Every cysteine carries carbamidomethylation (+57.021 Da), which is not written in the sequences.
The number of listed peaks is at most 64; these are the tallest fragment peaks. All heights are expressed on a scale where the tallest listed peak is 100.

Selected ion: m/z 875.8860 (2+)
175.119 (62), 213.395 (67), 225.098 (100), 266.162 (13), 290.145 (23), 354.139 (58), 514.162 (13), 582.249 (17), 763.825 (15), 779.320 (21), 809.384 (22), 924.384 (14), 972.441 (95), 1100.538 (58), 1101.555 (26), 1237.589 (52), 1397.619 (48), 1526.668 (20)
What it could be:
1) SHECHKYQVYEDR - 99%
Modified residues: only the fixed ones
Theoretical neutral mass: 1749.7529 Da
Matched intensity: 87%
Backbone bonds with an ion: 9 of 12
Protein: Platelet-derived growth factor (PDGF) family profile domain-containing protein (DPMN_116218, A0A9D4QTC7)
Residues: 170-182
Species: Dreissena polymorpha
Precursor neutral mass: 1749.757 Da
Interpreted peaks:
mz,ion
225.098,b2
972.441,y7
175.119,y1
1100.538,y8
354.139,b3
1237.589,y9
1397.619,y10
290.145,y2
809.384,y6
779.320,b6
1526.668,y11
582.249,y4
763.825,y11++
924.384,b7-H2O
266.162,internal HK
514.162,b4

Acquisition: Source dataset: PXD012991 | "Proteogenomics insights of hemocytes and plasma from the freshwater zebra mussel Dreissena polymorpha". The analysed material came from Dreissena polymorpha. Proteins were cut into peptides with trypsin. The instrument was Q Exactive.